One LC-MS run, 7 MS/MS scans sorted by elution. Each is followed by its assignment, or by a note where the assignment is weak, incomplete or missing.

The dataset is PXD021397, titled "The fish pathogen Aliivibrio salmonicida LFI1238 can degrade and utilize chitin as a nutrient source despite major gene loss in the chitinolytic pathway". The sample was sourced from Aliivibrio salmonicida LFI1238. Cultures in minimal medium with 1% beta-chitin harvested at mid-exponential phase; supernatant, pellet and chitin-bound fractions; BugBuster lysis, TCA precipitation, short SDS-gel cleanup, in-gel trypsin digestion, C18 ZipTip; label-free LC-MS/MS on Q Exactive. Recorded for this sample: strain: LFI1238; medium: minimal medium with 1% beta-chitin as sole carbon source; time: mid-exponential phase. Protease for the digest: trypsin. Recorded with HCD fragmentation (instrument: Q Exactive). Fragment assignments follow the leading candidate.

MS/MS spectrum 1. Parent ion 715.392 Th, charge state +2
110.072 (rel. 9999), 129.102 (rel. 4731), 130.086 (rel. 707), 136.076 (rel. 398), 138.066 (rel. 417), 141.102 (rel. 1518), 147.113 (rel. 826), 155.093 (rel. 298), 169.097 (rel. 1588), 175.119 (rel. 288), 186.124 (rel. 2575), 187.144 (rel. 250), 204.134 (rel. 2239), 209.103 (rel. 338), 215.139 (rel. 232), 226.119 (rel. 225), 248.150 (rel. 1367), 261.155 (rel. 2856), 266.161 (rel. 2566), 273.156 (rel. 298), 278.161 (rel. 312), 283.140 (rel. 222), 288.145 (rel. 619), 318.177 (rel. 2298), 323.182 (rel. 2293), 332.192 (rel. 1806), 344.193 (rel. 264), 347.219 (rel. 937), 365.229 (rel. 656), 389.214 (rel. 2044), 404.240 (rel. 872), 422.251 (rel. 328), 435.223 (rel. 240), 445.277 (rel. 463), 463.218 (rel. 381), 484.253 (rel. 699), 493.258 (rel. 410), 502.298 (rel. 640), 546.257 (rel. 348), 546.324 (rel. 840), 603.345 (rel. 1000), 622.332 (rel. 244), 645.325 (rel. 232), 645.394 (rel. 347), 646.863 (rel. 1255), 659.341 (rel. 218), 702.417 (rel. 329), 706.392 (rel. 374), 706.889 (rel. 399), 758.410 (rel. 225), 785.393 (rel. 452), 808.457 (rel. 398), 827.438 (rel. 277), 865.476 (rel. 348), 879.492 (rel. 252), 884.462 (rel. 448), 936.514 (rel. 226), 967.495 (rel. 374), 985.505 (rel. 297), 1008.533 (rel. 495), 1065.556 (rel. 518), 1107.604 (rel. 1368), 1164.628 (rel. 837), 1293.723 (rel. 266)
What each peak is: 147.113 y1 +K | 204.134 y2 +G | 261.155 y3 +G | 332.192 y4 +A | 445.277 y5 +I | 546.324 y6 +T | 645.394 y7 +V | 808.457 y8 +Y | 879.492 y9 +A | 1008.533 y10 +E | 1107.604 y11 +V | 646.863 y12++ +K[Carbamidomethyl] | 323.182 b2 +HK[Carbamidomethyl] | 422.251 b3 +V | 622.332 b5 +EA | 785.393 b6 +Y | 884.462 b7 +V | 985.505 b8 +T | 493.258 b8++ | 129.102 y1-H2O | 130.086 y1-NH3 | 186.124 y2-H2O | 404.240 b3-H2O | 967.495 b8-H2O | 484.253 b8-H2O++ | 706.392 prec-H2O++ | 187.144 internal-TI-CO | 215.139 internal-TI | 435.223 internal-AYVT | 463.218 internal-VEAY | 110.072 imm. H | 136.076 imm. Y | 706.889 prec-H2O++ M+1
Best hit: HK[Carbamidomethyl]VEAYVTIAGGK
Reliability: possible
Also possible: HKVE[Carbamidomethyl]AYVTIAGGK - unlikely
Too few site-determining ions to place the modification firmly.

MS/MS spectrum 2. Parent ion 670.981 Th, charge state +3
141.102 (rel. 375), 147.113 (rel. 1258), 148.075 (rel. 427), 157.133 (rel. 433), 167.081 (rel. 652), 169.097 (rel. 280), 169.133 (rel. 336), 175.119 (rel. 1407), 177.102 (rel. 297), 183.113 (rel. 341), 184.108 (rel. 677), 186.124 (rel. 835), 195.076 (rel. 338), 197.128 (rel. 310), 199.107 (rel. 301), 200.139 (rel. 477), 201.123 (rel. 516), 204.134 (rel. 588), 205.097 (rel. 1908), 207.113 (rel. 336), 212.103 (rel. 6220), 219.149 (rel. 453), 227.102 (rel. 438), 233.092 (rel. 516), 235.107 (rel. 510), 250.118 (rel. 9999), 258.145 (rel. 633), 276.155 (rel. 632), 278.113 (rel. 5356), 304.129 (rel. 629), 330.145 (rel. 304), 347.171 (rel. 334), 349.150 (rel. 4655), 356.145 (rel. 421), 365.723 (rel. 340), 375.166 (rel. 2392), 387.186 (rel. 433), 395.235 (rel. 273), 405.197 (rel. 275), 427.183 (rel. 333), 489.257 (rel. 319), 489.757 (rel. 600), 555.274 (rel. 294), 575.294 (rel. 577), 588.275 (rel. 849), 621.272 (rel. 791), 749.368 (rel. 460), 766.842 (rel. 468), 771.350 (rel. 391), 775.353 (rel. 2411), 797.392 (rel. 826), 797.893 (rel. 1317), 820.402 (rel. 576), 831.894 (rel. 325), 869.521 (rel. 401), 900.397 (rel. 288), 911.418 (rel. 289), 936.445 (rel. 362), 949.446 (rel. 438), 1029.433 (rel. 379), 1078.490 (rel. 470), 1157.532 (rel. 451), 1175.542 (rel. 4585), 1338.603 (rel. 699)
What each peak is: 147.113 y1 +K | 276.155 y2 +E | 405.197 y3 +E | 621.272 y5 +TD | 749.368 y6 +K | 820.402 y7 +A | 949.446 y8 +E | 1078.490 y9 +E | 1175.542 y10 +P | 588.275 y10++ | 1338.603 y11 +Y | 775.353 y13++ +PN | 831.894 y14++ +L | 278.113 b2 +[Carbamidomethyl]-GY | 349.150 b3 +A | 258.145 y2-H2O | 387.186 y3-H2O | 1157.532 y10-H2O | 766.842 y13-NH3++ | 250.118 a2 | 184.108 internal-PN-CO | 199.107 internal-PE-CO | 200.139 internal-AK | 207.113 internal-YA-CO | 212.103 internal-PN | 227.102 internal-PE | 235.107 internal-YA | 356.145 internal-PEE | 375.166 internal-PNY | 427.183 internal-PEEA | 555.274 internal-PEEAK
Best hit: [Carbamidomethyl]-GYALPNYPEEAKTDEEK
Reliability: likely

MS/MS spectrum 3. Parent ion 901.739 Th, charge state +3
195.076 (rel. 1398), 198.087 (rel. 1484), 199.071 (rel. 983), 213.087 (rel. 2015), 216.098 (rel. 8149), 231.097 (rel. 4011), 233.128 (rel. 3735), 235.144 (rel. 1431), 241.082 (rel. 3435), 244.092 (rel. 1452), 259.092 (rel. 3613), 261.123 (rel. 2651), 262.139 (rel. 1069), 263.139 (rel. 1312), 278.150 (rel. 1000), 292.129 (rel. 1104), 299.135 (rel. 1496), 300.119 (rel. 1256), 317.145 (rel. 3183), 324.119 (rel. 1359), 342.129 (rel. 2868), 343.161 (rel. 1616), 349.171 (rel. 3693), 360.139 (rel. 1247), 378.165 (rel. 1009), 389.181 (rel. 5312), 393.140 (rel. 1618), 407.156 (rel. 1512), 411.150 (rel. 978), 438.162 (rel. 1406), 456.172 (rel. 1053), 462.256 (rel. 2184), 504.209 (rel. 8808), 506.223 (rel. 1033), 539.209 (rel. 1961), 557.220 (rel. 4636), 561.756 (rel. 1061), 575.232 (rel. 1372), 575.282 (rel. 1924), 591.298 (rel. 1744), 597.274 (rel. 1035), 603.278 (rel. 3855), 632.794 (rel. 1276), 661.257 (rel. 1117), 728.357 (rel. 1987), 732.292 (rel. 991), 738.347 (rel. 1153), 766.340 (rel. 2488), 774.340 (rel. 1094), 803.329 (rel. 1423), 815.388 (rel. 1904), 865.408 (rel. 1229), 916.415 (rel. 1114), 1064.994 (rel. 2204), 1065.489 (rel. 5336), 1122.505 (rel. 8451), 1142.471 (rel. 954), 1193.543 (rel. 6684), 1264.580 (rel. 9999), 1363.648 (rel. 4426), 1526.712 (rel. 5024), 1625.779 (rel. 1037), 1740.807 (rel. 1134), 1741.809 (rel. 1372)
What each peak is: 262.139 y2 +DK | 349.171 y3 +S | 462.256 y4 +I | 591.298 y5 +E | 728.357 y6 +H | 815.388 y7 +S | 1065.489 y9 +YS | 1122.505 y10 +G | 561.756 y10++ | 1193.543 y11 +A | 597.274 y11++ | 1264.580 y12 +A | 632.794 y12++ | 1363.648 y13 +V | 1526.712 y14 +Y | 1625.779 y15 +V | 1740.807 y16 +D | 1064.994 y19++ +PYQ | 259.092 b2 +EE | 360.139 b3 +T | 575.232 b5 +NT | 241.082 b2-H2O | 342.129 b3-H2O | 456.172 b4-H2O | 557.220 b5-H2O | 231.097 a2 | 198.087 internal-TN-H2O | 216.098 internal-TN | 233.128 internal-PY-CO | 235.144 internal-VY-CO | 244.092 internal-QD | 261.123 internal-PY | 263.139 internal-VY | 292.129 internal-YQ | 299.135 internal-TNT-H2O | 317.145 internal-TNT | 343.161 internal-QDV | 378.165 internal-DVY | 389.181 internal-PYQ | 407.156 internal-YQD | 504.209 internal-PYQD | 506.223 internal-YQDV | 603.278 internal-PYQDV | 766.340 internal-PYQDVY | 1741.809 y16 M+1
Best hit: EETNTPYQDVYVAAGYSSHEISDK
Reliability: confident
Specificity: one end was not made by the enzyme
Stretches of unproven order: N4-T5, P6-Q8, Y16-S17, D23-K24

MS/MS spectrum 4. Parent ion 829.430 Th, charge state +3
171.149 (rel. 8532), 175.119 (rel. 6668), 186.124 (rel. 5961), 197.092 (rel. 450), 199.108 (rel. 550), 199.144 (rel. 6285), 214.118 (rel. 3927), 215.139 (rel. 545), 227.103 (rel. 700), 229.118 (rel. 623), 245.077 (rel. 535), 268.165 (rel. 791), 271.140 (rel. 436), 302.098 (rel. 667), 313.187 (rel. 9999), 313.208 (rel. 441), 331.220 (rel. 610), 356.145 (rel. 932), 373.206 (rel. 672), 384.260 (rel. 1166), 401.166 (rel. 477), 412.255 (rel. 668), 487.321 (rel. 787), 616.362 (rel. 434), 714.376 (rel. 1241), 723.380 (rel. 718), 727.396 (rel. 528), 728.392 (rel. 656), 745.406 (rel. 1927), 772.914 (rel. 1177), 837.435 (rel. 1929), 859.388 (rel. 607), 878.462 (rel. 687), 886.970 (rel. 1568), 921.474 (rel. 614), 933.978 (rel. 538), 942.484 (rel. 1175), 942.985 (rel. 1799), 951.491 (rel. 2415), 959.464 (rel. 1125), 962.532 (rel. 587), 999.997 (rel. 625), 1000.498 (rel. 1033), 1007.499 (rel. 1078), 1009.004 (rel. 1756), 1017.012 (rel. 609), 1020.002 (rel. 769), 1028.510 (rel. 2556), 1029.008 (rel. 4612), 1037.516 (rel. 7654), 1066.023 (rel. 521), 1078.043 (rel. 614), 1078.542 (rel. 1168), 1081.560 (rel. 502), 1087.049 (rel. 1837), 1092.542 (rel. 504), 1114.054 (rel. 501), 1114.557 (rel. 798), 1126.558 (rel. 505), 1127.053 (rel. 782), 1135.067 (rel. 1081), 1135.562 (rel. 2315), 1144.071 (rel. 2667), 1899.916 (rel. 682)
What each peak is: 175.119 y1 +R | 331.220 y2 +R | 487.321 y3 +R | 616.362 y4 +E | 745.406 y5 +E | 373.206 y5++ | 723.380 y11++ | 772.914 y12++ +V | 837.435 y13++ +E | 886.970 y14++ +V | 951.491 y15++ +E | 1009.004 y16++ +D | 1037.516 y17++ +G | 1087.049 y18++ +V | 1144.071 y19++ +N | 199.144 b2 +VV | 313.187 b3 +N | 412.255 b4 +V | 313.208 y2-H2O | 727.396 y5-H2O | 714.376 y11-H2O++ | 878.462 y14-NH3++ | 942.484 y15-H2O++ | 942.985 y15-NH3++ | 999.997 y16-H2O++ | 1000.498 y16-NH3++ | 1028.510 y17-H2O++ | 1029.008 y17-NH3++ | 1078.542 y18-NH3++ | 1135.067 y19-H2O++ | 1135.562 y19-NH3++ | 171.149 a2 | 384.260 a4 | 186.124 internal-VN-CO | 214.118 internal-VN | 229.118 internal-EV | 245.077 internal-DE | 271.140 internal-NVG | 302.098 internal-GDE | 401.166 internal-VGDE
Best hit: VVNVGDEVEVMVLEIDEERRR picked at isotope +1
Reliability: confident
Stretches of unproven order: M11-D16

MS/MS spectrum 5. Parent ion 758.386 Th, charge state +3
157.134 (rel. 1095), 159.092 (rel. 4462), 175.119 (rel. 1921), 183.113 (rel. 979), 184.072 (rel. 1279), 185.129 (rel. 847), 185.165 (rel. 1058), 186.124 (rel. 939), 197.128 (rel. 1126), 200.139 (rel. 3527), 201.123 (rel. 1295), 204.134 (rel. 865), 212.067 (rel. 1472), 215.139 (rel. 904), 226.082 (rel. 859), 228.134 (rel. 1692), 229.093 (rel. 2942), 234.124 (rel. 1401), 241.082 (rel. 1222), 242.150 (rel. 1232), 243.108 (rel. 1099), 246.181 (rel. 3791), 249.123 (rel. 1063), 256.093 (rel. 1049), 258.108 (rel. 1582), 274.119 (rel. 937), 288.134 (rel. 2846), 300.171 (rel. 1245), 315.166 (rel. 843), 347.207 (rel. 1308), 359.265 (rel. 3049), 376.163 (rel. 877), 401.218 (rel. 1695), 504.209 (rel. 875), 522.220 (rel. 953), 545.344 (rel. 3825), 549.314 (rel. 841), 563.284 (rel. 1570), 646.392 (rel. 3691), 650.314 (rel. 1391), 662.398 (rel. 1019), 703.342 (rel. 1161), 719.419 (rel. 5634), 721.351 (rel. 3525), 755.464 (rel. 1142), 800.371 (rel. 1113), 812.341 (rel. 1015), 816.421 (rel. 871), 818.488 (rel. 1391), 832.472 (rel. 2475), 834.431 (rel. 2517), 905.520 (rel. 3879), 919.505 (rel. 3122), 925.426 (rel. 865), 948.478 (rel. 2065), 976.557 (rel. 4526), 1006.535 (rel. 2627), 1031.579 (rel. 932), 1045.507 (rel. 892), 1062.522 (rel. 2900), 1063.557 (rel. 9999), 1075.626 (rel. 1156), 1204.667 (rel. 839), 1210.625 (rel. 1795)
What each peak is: 246.181 y2 +VK | 359.265 y3 +L | 545.344 y4 +W | 646.392 y5 +T | 832.472 y6 +W | 919.505 y7 +S | 1006.535 y8 +S | 1063.557 y9 +G | 1210.625 y10 +F | 200.139 b2 +AK | 347.207 b3 +F | 563.284 b5 +TD | 650.314 b6 +S | 721.351 b7 +A | 834.431 b8 +I | 948.478 b9 +N | 1062.522 b10 +N | 183.113 b2-NH3 | 703.342 b7-H2O | 816.421 b8-H2O | 157.134 internal-AI-CO | 185.129 internal-AI | 228.134 internal-IN | 229.093 internal-NN | 249.123 internal-FT | 274.119 internal-SW | 288.134 internal-WT | 300.171 internal-WL | 376.163 internal-NNF | 401.218 internal-TWL | 159.092 imm. W
Best hit: AKFTDSAINNFGSSWTWLVK picked at isotope +1
Reliability: confident
Stretches of unproven order: A1-K2, T4-D5, V19-K20

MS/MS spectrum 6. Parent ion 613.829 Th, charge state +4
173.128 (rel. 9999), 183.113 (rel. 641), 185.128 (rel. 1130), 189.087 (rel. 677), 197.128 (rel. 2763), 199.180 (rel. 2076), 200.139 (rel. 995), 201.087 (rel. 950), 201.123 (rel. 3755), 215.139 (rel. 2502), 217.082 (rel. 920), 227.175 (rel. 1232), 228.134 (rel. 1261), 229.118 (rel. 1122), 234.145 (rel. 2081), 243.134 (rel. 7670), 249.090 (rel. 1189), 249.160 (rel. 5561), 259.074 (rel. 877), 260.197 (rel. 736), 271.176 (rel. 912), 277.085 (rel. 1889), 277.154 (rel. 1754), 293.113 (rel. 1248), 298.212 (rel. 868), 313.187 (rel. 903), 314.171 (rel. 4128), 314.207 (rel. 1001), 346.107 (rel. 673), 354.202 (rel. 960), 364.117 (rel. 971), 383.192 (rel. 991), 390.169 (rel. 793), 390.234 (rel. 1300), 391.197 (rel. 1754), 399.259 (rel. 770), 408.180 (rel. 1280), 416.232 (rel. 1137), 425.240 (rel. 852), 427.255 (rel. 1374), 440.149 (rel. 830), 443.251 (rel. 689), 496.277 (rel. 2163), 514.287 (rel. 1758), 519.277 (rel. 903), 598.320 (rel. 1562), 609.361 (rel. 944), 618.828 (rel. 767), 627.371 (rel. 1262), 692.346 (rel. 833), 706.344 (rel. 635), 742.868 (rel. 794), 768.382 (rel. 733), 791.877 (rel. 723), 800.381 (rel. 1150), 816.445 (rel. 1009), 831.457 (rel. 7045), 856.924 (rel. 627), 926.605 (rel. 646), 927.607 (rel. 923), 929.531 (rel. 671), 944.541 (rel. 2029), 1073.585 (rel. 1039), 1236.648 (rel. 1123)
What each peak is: 391.197 y6++ | 227.175 b2 +II | 800.381 b7 | 199.180 a2
Best hit: IIEENNSLLTTETVIDAERYK picked at isotope +1
Reliability: unlikely

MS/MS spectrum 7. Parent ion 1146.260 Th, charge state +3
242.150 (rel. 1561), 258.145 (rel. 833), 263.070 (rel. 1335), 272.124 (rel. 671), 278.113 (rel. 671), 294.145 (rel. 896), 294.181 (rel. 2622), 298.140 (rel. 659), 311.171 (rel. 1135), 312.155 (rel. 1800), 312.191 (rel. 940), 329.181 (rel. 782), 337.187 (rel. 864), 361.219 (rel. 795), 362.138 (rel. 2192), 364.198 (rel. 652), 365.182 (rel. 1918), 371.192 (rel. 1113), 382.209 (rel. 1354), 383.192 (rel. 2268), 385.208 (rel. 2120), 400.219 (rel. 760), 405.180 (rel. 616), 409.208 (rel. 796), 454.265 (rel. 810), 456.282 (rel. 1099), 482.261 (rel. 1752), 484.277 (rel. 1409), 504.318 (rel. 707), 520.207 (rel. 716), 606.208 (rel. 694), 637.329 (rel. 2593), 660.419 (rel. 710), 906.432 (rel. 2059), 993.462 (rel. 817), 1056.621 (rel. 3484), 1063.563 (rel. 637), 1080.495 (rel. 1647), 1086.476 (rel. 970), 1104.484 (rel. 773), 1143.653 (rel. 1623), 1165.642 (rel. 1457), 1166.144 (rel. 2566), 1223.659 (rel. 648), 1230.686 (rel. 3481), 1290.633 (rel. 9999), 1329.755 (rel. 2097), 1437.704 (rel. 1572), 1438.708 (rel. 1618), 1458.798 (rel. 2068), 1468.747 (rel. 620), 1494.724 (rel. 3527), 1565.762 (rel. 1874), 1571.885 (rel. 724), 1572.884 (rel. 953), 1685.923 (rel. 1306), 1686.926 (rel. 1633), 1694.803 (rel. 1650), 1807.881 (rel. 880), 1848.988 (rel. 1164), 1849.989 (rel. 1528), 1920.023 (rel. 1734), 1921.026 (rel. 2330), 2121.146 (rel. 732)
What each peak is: 294.181 y2 +FK | 504.318 y4 +PL | 660.419 y5 +R | 1056.621 y9 | 1143.653 y10 +S | 1230.686 y11 +S | 1329.755 y12 +V | 1458.798 y13 +E | 1571.885 y14 +L | 1685.923 y15 +N | 1848.988 y16 +Y | 1920.023 y17 +A | 1165.642 y21++ | 242.150 b2 +QI | 329.181 b3 +S | 400.219 b4 +A | 1104.484 b10 | 311.171 b3-H2O | 312.155 b3-NH3 | 382.209 b4-H2O | 383.192 b4-NH3 | 482.261 b5-NH3 | 1086.476 b10-H2O | 258.145 internal-SAV | 272.124 internal-SSP | 312.191 internal-PIT | 362.138 internal-VM[Oxidation]D | 371.192 internal-VSSP | 405.180 internal-SAVM[Oxidation] | 1166.144 y21++ M+1 | 1572.884 y14 M+1 | 1686.926 y15 M+1 | 1849.989 y16 M+1 | 1921.026 y17 M+1
Best hit: QISAVM[Oxidation]DVEDPITVAYNLEVSSPGLERPLFK picked at isotope +3
Reliability: confident
Stretches of unproven order: Q1-I2, V5-D10, P11-V14, P23-E26, P28-L29, F30-K31